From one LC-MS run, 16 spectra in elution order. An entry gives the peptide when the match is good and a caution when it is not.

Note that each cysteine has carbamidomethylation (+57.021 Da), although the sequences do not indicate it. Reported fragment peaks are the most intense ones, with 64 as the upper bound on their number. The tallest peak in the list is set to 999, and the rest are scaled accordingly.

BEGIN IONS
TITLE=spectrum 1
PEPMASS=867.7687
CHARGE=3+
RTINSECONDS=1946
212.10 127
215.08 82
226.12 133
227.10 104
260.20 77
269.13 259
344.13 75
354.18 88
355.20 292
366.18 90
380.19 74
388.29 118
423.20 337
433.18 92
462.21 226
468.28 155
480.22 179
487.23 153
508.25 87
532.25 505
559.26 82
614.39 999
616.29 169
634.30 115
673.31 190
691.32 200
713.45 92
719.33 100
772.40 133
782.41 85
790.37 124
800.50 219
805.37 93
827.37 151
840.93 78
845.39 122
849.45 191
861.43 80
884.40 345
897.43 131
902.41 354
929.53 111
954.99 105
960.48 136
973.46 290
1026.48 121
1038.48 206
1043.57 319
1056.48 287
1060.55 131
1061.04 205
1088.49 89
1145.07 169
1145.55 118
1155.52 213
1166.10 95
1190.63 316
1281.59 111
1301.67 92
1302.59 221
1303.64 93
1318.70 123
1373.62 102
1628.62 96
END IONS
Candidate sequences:
- GPGGPGGPGGPGGPGPQQFNESVPEKIK picked at isotope +2 0.70
- PGGGPGGPGGPGGPGPQQFNESVPEKIK picked at isotope +2 0.30
The peaks leave doubt about the order of one residue pair.
Peak annotations for the first candidate: 614.39 y_5, 902.41 b_13, 884.40 b_13-H2O, 423.20 b_6, 1043.57 y_9, 1190.63 y_10, 355.20 int PEK, 1056.48 b_15, 269.13 b_4, 462.21 b_7-H2O, 800.50 y_7, 1038.48 b_15-H2O, 1061.04 y_21²⁺ iso1, 691.32 b_10, 849.45 y_15²⁺, 673.31 b_10-H2O, 480.22 b_7, 616.29 b_9-H2O, 468.28 int PEKI, 827.37 b_12-H2O, 772.40 y_13²⁺, 226.12 int PQ, 1060.55 y_21²⁺, 212.10 b_3, 1318.70 y_11, 845.39 b_12, 388.29 y_3, 634.30 b_9, 929.53 y_8, 1281.59 b_17, 954.99 y_18²⁺, 227.10 int PE, 1166.10 y_24²⁺, 713.45 y_6, 1301.67 y_11-NH3, 366.18 b_5, 354.18 int PQQ, 508.25 int PGPQQ, 559.26 b_8-H2O, 861.43 precursor-NH3³⁺, 840.93 y_15-NH3²⁺, 260.20 y_2, 380.19 int PGPQ

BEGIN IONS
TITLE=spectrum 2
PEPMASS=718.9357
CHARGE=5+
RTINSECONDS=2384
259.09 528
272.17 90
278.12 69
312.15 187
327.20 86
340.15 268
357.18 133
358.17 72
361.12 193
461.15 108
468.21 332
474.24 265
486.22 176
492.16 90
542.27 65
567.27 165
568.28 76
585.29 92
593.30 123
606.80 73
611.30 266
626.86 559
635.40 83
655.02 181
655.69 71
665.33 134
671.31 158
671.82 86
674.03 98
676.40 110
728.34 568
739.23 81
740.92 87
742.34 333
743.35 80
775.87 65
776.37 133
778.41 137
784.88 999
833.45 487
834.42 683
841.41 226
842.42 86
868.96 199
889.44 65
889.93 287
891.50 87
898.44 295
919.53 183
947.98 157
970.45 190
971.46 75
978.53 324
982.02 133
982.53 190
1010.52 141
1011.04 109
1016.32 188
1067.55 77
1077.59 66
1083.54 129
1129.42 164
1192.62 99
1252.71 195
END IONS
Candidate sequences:
- AMECSCYNIVNNNGPEAGQEVPHVHFHIIPR picked at isotope +1 0.80
- AMECSCYNIVN(+0.98)NNGPEAGQEVPHVHFHIIPR 0.05
- AMECSCYNIVNN(+0.98)NGPEAGQEVPHVHFHIIPR 0.05
A deamidated peptide is hard to tell from a heavier isotope of the unmodified one.
Peak annotations for the first candidate: 626.86 y_10²⁺, 833.45 y_14²⁺, 868.96 y_15²⁺, 1252.71 y_10, 1016.32 b_8, 919.53 y_7, 655.02 y_17³⁺, 1129.42 b_9, 1010.52 y_18²⁺, 982.02 y_17²⁺, 357.18 int QEV, 676.40 y_11²⁺, 674.03 y_18³⁺, 492.16 b_4, 272.17 y_2, 740.92 y_12²⁺, 327.20 int NIV, 635.40 y_5, 739.23 b_6, 1067.55 y_19²⁺

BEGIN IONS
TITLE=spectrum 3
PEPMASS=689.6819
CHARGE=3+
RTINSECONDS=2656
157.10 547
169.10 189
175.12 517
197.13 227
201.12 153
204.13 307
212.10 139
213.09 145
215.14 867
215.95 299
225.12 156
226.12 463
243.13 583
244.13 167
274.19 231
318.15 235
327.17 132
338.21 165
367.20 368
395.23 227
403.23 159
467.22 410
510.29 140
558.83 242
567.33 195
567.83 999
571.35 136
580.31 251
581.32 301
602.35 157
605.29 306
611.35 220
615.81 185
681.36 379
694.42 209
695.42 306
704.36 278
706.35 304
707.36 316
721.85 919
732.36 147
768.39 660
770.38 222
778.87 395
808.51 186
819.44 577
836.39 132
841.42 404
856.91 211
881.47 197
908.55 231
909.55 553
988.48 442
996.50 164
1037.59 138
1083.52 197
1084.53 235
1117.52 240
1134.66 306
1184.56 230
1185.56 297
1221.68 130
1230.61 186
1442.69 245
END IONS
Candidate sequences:
- KGYPPYLYSDLSTIYER picked at isotope +2 0.99
Peak annotations: 768.39 y_6, 819.44 b_7, 175.12 y_1, 467.22 y_3, 681.36 y_5, 707.36 b_6 iso1, 706.35 b_6, 1185.56 b_10 iso1, 580.31 y_4, 318.15 int GYP, 1184.56 b_10, 881.47 y_7, 169.10 b_2-NH3, 996.50 y_8

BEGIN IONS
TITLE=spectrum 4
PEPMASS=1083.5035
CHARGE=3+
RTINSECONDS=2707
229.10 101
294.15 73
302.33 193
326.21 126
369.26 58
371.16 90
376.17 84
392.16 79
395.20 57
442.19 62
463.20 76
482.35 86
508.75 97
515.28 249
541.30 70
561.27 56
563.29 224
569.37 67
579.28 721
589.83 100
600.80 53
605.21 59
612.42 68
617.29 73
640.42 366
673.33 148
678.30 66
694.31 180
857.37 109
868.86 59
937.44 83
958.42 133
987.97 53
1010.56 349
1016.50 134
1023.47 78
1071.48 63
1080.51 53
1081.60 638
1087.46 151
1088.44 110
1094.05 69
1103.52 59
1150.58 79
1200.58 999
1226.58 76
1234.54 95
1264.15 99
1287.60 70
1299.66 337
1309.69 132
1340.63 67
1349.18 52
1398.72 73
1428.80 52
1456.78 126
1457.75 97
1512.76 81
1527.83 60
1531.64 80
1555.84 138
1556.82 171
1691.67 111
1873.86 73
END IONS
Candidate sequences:
- RVIISAPSADAPMFVCGCNLETYDPSTM(+15.99)K picked at isotope +2 0.99
Peak annotations: 579.28 y_5, 1081.60 b_11, 640.42 b_6, 1010.56 b_10, 515.28 y_5-CH4SO, 694.31 y_6, 1087.46 y_9, 1555.84 b_15, 958.42 y_8, 1309.69 b_13, 1456.78 b_14, 1691.67 y_14, 857.37 y_7, 229.10 int PM, 589.83 b_12²⁺, 371.16 int PSAD, 482.35 b_4, 376.17 int PMF, 1531.64 y_13, 294.15 y_2, 541.30 b_11²⁺, 612.42 a_6, 569.37 b_5, 442.19 int PSADA, 1527.83 a_15, 369.26 b_3, 395.20 y_3, 561.27 y_5-H2O, 1080.51 b_20²⁺

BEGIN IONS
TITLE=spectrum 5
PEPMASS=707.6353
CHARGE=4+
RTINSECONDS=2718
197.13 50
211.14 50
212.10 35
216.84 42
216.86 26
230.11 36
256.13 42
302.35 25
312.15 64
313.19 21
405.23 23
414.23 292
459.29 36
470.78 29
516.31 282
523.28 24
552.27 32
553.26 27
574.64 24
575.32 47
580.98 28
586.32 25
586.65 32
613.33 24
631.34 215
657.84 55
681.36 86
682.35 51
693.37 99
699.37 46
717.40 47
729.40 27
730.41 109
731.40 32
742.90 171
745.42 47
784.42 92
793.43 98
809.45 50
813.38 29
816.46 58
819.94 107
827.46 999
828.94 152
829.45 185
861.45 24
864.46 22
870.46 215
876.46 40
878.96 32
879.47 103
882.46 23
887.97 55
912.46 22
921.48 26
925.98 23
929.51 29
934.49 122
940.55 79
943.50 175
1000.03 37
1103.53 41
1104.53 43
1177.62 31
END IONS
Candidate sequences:
- FGIKEGLMTTVHAVTATQLPVDGPSKK picked at isotope +2 0.99
Peak annotations: 827.46 y_8, 414.23 y_8²⁺, 516.31 y_5, 631.34 y_6, 870.46 b_17-H2O²⁺, 829.45 b_16²⁺ iso1, 943.50 b_18²⁺, 742.90 b_14²⁺, 828.94 b_16²⁺, 934.49 b_18-H2O²⁺, 730.41 y_7, 819.94 b_16-H2O²⁺, 879.47 b_17²⁺, 693.37 b_13²⁺, 793.43 b_15²⁺, 784.42 b_15-H2O²⁺, 940.55 y_9, 312.15 int PVD, 657.84 b_12²⁺, 211.14 int LP, 197.13 int PV, 809.45 y_8-H2O, 745.42 b_7, 575.32 b_5, 699.37 b_20³⁺, 876.46 b_8, 1000.03 b_19²⁺, 230.11 int TQ, 459.29 y_4, 212.10 int TQ-H2O, 1177.62 b_11, 470.78 y_9²⁺, 553.26 int PVDGPS, 613.33 y_6-H2O, 405.23 y_8-H2O²⁺, 313.19 int PSK

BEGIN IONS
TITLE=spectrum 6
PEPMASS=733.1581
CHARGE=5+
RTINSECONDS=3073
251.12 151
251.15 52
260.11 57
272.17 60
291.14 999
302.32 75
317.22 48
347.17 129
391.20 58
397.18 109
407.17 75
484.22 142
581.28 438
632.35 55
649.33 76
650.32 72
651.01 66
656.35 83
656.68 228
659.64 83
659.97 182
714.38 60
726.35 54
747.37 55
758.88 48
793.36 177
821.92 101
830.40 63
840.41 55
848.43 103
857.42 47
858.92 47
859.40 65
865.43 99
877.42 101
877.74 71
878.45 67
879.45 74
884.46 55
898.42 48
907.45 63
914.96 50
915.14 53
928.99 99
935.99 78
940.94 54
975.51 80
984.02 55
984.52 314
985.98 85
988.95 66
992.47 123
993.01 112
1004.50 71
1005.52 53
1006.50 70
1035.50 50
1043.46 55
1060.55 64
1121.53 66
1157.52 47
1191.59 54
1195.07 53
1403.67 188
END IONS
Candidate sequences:
- EKYNTDFYILDKFPLNARPFYTMPDPHDGR picked at isotope +1 0.55
- other 0.45
Peak annotations: 291.14 y_5²⁺, 581.28 y_5, 793.36 y_7, 484.22 y_4, 347.17 y_3, 992.47 y_17²⁺, 397.18 y_7²⁺, 879.45 b_21³⁺, 1121.53 y_19-NH3²⁺, 830.40 y_14²⁺, 391.20 int DKF, 1043.46 b_8-H2O, 1157.52 b_9-NH3

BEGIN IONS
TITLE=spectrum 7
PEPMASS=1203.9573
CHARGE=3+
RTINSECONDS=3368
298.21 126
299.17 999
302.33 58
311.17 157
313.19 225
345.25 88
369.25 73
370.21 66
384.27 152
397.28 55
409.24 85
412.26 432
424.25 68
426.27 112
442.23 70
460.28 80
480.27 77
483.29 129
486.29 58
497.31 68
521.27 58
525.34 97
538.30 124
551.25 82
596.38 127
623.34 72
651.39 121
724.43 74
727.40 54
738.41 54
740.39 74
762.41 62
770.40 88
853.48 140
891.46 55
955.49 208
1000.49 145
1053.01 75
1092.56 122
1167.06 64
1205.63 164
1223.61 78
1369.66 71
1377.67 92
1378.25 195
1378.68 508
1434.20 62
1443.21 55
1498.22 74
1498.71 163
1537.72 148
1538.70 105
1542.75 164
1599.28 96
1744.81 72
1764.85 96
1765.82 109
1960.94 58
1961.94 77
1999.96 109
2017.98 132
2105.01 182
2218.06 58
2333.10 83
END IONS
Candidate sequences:
- VQAILAQEPNVLN(+0.98)ISGPVNICGDLHGQFYDVVK picked at isotope +1 0.85
- other 0.15
Peak annotations: 299.17 b_3, 1378.68 y_25²⁺, 412.26 b_4, 313.19 int QAI, 955.49 y_8, 2105.01 y_19, 1205.63 y_10, 1542.75 y_28²⁺, 1498.71 y_27-NH3²⁺, 311.17 int PNV, 1537.72 y_13, 1000.49 y_18-H2O²⁺, 853.48 b_8, 2017.98 y_18, 596.38 b_6, 298.21 int AIL, 1092.56 y_9, 426.27 int QAIL, 1999.96 y_18-H2O, 525.34 b_5, 1764.85 y_15, 1599.28 y_29²⁺, 1377.67 y_12, 345.25 y_3, 770.40 y_6, 2333.10 y_21, 460.28 y_4, 1223.61 y_22²⁺, 1961.94 y_17 iso1, 1053.01 y_19²⁺, 1498.22 y_27-H2O²⁺, 724.43 b_7, 369.25 int AILA, 623.34 y_5, 1369.66 y_25-H2O²⁺, 442.23 int LAQE, 424.25 int PNVL, 1167.06 y_21²⁺, 1434.20 y_26-H2O²⁺, 1960.94 y_17, 2218.06 y_20, 1443.21 y_26²⁺

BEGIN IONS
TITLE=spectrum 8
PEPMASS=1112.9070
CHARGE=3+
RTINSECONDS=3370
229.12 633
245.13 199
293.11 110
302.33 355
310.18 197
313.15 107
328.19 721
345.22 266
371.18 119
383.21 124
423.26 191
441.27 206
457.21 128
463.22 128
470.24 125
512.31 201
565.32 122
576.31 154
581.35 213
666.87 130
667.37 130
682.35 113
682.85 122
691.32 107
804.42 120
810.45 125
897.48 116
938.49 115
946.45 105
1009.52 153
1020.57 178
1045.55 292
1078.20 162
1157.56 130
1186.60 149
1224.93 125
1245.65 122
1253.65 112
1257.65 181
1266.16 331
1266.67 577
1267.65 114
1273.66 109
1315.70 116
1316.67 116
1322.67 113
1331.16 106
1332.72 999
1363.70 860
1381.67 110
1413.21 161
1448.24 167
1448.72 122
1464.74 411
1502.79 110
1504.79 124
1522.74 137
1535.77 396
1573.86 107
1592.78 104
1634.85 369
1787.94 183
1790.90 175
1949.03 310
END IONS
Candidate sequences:
- EVVIAYEPVWSIGTGVVATPEQAEEVHVGLR picked at isotope +2 0.90
Peak annotations: 1363.70 y_12, 328.19 b_3, 229.12 b_2, 1266.67 y_11, 1464.74 y_13, 1535.77 y_14, 1634.85 y_15, 1266.16 y_24²⁺, 1949.03 y_19, 345.22 y_3, 581.35 y_5, 441.27 b_4, 512.31 b_5, 310.18 b_3-H2O, 423.26 b_4-H2O, 1257.65 y_24-NH3²⁺, 1186.60 b_10, 470.24 int PVWS, 383.21 int PVW, 1245.65 a_11, 682.85 y_12²⁺ iso1, 804.42 b_7, 938.49 y_8, 682.35 y_12²⁺, 293.11 int YE, 1273.66 b_11

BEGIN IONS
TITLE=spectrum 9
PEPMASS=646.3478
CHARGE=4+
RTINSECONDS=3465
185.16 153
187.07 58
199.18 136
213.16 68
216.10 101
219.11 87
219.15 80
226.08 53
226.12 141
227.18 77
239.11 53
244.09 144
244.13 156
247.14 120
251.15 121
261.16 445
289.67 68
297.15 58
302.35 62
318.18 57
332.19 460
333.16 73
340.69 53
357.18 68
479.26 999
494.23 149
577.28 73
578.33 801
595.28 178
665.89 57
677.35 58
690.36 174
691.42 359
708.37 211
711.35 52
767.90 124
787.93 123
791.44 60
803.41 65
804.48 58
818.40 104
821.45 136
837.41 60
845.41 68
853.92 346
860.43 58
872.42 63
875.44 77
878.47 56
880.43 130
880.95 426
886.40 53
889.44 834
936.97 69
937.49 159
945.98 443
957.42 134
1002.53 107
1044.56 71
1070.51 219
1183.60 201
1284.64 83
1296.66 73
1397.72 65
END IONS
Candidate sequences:
- NELHTLLGEDELRDAALLVFANK picked at isotope +1 0.99
Peak annotations: 479.26 y_4, 889.44 b_16²⁺, 578.33 y_5, 332.19 y_3, 261.16 y_2, 945.98 b_17²⁺, 691.42 y_6, 853.92 b_15²⁺, 708.37 b_6, 595.28 b_5, 690.36 b_6-H2O, 244.13 y_2-NH3, 185.16 int LV-CO, 494.23 b_4, 244.09 b_2, 199.18 int LL-CO, 821.45 b_7, 880.43 b_16-H2O²⁺, 787.93 y_14²⁺, 251.15 int LH, 247.14 int VF, 1002.53 b_18²⁺, 818.40 b_14²⁺, 216.10 a_2, 219.11 int FA, 219.15 int VF-CO, 227.18 int LL, 333.16 int FAN, 577.28 b_5-H2O, 1044.56 y_19²⁺, 936.97 b_17-H2O²⁺, 357.18 b_3, 289.67 y_5²⁺, 845.41 b_15-NH3²⁺, 213.16 int LV, 187.07 int GE, 318.18 int VFA, 665.89 y_12²⁺, 878.47 b_8, 226.08 b_2-H2O, 239.11 int HT

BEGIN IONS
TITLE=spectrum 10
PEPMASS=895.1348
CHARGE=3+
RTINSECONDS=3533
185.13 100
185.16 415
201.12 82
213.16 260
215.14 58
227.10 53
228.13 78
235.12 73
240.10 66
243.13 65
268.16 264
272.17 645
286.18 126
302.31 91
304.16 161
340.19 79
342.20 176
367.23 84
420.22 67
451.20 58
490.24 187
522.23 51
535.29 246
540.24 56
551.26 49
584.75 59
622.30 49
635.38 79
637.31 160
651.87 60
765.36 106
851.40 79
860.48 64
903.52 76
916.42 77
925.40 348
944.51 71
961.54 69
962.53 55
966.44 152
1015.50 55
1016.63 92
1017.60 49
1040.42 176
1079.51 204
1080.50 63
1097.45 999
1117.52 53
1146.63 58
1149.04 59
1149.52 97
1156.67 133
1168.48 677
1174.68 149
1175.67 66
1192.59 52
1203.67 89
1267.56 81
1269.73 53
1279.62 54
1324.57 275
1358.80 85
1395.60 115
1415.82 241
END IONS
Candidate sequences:
- VIEITPHILGTIAGVAGDCQFWER picked at isotope +1 0.99
Peak annotations: 1097.45 y_8, 1168.48 y_9, 185.16 a_2, 925.40 y_6, 1324.57 y_11, 268.16 int TIA-H2O, 213.16 b_2, 1415.82 b_14, 490.24 y_3, 1040.42 y_7, 342.20 b_3, 304.16 y_2, 637.31 y_4, 1174.68 b_11, 1156.67 b_11-H2O, 286.18 int TIA, 1395.60 y_12, 765.36 y_5, 185.13 int IA, 1358.80 b_13, 1267.56 y_10, 635.38 b_6-H2O, 228.13 int AGV, 903.52 b_8, 235.12 int PH, 243.13 int IE, 584.75 y_9²⁺, 215.14 int IT, 1015.50 y_18²⁺

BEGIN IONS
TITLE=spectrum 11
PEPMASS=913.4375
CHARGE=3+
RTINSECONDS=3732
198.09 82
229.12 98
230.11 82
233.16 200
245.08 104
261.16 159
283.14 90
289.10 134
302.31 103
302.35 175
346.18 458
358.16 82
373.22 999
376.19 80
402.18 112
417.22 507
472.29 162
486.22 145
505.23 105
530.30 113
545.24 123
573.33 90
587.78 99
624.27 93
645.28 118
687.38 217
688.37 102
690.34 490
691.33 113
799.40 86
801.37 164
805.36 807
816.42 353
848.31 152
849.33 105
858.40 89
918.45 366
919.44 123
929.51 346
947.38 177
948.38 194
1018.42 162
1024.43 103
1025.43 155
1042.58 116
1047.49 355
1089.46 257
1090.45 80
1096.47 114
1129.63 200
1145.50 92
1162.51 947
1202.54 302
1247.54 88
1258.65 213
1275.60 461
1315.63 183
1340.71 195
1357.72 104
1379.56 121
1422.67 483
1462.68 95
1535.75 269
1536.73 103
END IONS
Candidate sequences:
- SAKENDGVGCAILFIDEIDCIAGNR picked at isotope +1 0.99
Peak annotations: 1162.51 y_10, 805.36 y_7, 417.22 y_4, 690.34 y_6, 1422.67 y_12, 1275.60 y_11, 346.18 y_3, 918.45 y_8, 1047.49 y_9, 1202.54 b_12, 1535.75 y_13, 1089.46 b_11, 233.16 int LF-CO, 1315.63 b_13, 801.37 b_8, 1018.42 b_10, 261.16 int LF, 289.10 int GCA, 545.24 b_11²⁺, 645.28 b_6, 530.30 y_5, 402.18 int GCAI, 505.23 int FIDE, 245.08 int DE, 229.12 int ID, 1145.50 y_10-NH3, 858.40 b_9, 358.16 int IDE, 376.19 int FID

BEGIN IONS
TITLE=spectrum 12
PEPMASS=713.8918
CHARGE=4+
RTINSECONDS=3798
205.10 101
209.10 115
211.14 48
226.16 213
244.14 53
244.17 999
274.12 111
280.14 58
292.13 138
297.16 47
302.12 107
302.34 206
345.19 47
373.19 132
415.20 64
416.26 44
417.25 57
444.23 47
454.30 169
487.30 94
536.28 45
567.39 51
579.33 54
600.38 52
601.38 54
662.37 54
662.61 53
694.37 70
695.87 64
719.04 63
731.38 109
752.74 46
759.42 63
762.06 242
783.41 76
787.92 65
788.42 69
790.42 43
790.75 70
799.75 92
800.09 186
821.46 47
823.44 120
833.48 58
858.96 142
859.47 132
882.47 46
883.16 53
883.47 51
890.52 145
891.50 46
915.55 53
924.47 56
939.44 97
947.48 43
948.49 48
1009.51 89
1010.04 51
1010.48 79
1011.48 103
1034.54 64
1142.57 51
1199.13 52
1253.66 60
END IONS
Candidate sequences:
- GFSVLAHAVSLGNHALAAMIGHEIPIPK picked at isotope +2 0.99
Peak annotations: 244.17 y_2, 762.06 b_23³⁺, 226.16 y_2-H2O, 800.09 b_24³⁺ iso1, 454.30 y_4, 890.52 y_8, 858.96 b_18²⁺, 292.13 b_3, 373.19 b_4-H2O, 823.44 b_17²⁺, 209.10 int AH, 274.12 b_3-H2O, 731.38 b_15²⁺, 205.10 b_2, 799.75 b_24³⁺, 783.41 b_8, 694.37 b_7-H2O, 788.42 b_16²⁺ iso1, 787.92 b_16²⁺, 695.87 b_14²⁺, 759.42 y_22³⁺, 719.04 b_22³⁺, 1253.66 b_13, 280.14 int AHA, 833.48 y_7, 417.25 y_7²⁺, 924.47 b_19²⁺, 662.37 y_26⁴⁺, 662.61 y_26⁴⁺ iso1, 1199.13 b_24²⁺, 883.47 b_9 iso1, 1142.57 b_23²⁺, 567.39 y_5, 211.14 int IP, 882.47 b_9

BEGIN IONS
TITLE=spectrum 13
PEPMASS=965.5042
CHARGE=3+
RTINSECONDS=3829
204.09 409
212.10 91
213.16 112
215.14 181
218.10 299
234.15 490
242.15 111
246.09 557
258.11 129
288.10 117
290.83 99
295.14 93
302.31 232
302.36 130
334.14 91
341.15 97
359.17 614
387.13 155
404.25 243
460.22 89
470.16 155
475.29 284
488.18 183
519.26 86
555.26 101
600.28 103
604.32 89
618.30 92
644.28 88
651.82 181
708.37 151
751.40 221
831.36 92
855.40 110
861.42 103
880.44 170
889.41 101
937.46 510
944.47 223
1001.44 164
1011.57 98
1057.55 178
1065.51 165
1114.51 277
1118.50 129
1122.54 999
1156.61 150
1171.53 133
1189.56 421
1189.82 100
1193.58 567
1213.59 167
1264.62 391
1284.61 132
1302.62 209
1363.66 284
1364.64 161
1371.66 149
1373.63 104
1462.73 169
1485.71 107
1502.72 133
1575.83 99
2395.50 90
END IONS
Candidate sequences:
- NM(+15.99)ITGTSQADVAILVVAAGQGEFEAGISK picked at isotope +1 0.90
Peak annotations: 1122.54 y_11, 1193.58 y_12, 937.46 y_9, 234.15 y_2, 1264.62 y_13, 475.29 y_5, 1363.66 y_14, 404.25 y_4, 751.40 y_7, 880.44 y_8, 1462.73 y_15, 1065.51 y_10, 258.11 int EAG, 242.15 int VAA, 1575.83 y_16, 831.36 b_8-H2O, 334.14 int GEF, 604.32 y_6, 460.22 y_9-H2O²⁺

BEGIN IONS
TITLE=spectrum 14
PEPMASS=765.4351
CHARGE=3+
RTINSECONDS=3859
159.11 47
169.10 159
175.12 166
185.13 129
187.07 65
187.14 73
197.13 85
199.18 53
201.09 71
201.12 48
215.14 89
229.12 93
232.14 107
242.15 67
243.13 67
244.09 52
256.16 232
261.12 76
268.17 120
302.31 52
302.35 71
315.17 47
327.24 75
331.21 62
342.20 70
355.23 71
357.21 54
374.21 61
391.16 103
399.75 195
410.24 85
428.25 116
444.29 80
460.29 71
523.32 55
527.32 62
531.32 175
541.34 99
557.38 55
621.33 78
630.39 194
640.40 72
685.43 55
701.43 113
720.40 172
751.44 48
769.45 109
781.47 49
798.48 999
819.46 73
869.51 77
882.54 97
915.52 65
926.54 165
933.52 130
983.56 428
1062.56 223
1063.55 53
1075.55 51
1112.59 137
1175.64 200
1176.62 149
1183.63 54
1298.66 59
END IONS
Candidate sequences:
- LTAAALVELLDAEGGAPAVATALR picked at isotope +1 0.99
Peak annotations: 798.48 y_8, 983.56 y_11, 256.16 int AAL, 399.75 y_8²⁺, 630.39 y_6, 531.32 y_5, 175.12 y_1, 926.54 y_10, 169.10 int AP, 1112.59 y_12, 933.52 y_19²⁺, 185.13 int AL, 268.17 b_3-H2O, 428.25 b_5, 701.43 y_7, 769.45 b_8, 541.34 b_6, 882.54 b_9, 229.12 int VE, 215.14 b_2, 197.13 b_2-H2O, 410.24 b_5-H2O, 869.51 y_9, 187.14 a_2, 640.40 b_7, 201.09 int AE, 460.29 y_4, 355.23 int AALV, 342.20 int LVE, 243.13 int EL, 242.15 int AVA, 187.07 int DA, 1298.66 y_14, 523.32 b_6-H2O, 1183.63 y_13, 357.21 b_4, 244.09 int EGG, 781.47 y_8-NH3, 201.12 int VE-CO, 751.44 b_8-H2O, 315.17 int TAAA

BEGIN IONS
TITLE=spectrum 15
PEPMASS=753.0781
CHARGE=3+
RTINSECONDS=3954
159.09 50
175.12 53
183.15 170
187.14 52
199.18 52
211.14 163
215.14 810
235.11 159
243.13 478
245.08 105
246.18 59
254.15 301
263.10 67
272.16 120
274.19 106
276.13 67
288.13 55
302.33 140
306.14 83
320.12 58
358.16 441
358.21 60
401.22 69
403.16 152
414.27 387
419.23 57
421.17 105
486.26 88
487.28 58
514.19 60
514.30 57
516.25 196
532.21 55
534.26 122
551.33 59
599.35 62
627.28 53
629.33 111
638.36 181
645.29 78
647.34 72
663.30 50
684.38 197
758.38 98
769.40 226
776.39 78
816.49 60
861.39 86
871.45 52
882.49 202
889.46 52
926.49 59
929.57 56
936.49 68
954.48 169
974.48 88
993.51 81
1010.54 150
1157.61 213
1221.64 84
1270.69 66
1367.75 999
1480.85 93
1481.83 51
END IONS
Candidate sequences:
- IEDFGTLLPLFQLMSHPAVK picked at isotope +1 0.99
Peak annotations: 1367.75 y_12, 215.14 a_2, 243.13 b_2, 358.16 b_3, 414.27 y_4, 254.15 int GTL-H2O, 769.40 y_7, 1157.61 y_10, 882.49 y_8, 684.38 y_12²⁺, 638.36 y_6, 183.15 int LP-CO, 211.14 int LP, 235.11 int DF-CO, 1010.54 y_9, 272.16 int GTL, 245.08 int ED, 421.17 int DFGT, 758.38 b_7-H2O, 306.14 int FGT, 993.51 y_9-NH3, 776.39 b_7, 645.29 b_6-H2O, 263.10 int DF, 276.13 int FQ, 1270.69 y_11, 599.35 int PLFQL, 358.21 int PLF, 551.33 y_5, 246.18 y_2, 320.12 int DFG, 419.23 int FGTL, 288.13 int FGT-H2O, 871.45 b_8-H2O, 889.46 b_8, 663.30 b_6

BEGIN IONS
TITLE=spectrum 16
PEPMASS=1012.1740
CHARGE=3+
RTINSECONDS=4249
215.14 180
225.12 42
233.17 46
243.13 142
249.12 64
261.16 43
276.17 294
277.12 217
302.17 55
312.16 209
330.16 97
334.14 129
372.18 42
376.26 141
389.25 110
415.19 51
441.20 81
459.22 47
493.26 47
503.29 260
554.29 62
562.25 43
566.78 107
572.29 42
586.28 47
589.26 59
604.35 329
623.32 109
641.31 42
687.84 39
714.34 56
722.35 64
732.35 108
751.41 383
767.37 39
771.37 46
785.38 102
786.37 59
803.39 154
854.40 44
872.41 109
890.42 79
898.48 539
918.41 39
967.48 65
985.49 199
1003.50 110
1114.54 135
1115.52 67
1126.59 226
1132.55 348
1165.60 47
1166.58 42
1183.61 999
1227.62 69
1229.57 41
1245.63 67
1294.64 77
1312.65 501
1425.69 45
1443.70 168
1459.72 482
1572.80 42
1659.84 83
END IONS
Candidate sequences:
- TLSSSQQASIEIESLFEGIDFFTNITR picked at isotope +1 0.99
Peak annotations: 1183.61 y_10, 898.48 y_7, 1312.65 y_11, 1459.72 y_12, 751.41 y_6, 1132.55 b_11, 604.35 y_5, 276.17 y_2, 503.29 y_4, 1126.59 y_9, 277.12 int FE, 312.16 int SIE-H2O, 985.49 b_10-H2O, 215.14 b_2, 1443.70 b_14-H2O, 803.39 b_8, 243.13 int IE, 1114.54 b_11-H2O, 334.14 int FEG, 389.25 y_3, 1003.50 b_10, 872.41 b_9-H2O, 732.35 b_7, 785.38 b_8-H2O, 330.16 int SIE, 1659.84 y_14, 890.42 b_9, 1294.64 y_11-H2O, 1227.62 b_12-H2O, 1245.63 b_12, 1115.52 b_11-NH3, 249.12 int FT, 714.34 b_7-H2O, 302.17 b_3, 586.28 b_6-H2O, 1165.60 y_10-H2O, 233.17 int LF-CO, 261.16 int LF, 1166.58 y_10-NH3, 225.12 int IE-H2O, 1572.80 y_13, 372.18 int EIE

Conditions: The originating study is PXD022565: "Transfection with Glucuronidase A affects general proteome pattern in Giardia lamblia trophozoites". This sample is of Giardia duodenalis assemblage B origin. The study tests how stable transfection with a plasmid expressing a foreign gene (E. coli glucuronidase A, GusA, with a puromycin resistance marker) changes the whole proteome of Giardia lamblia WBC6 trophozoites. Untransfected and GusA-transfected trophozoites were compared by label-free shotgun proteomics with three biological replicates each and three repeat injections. Trophozoite pellets lysed in 8 M urea, reduced, alkylated, acetone precipitated, trypsin digested; 500 ng injected in triplicate on EASY-nLC 1000 C18 60 min gradient, Q Exactive HF, top-15 data-dependent acquisition. Sample conditions: strain: WBC6; material: trophozoites; genotype: wild type (untransfected); medium: modified TYI-S-33. Protein digestion was performed with trypsin. Note that the data were acquired on Q Exactive HF with HCD fragmentation.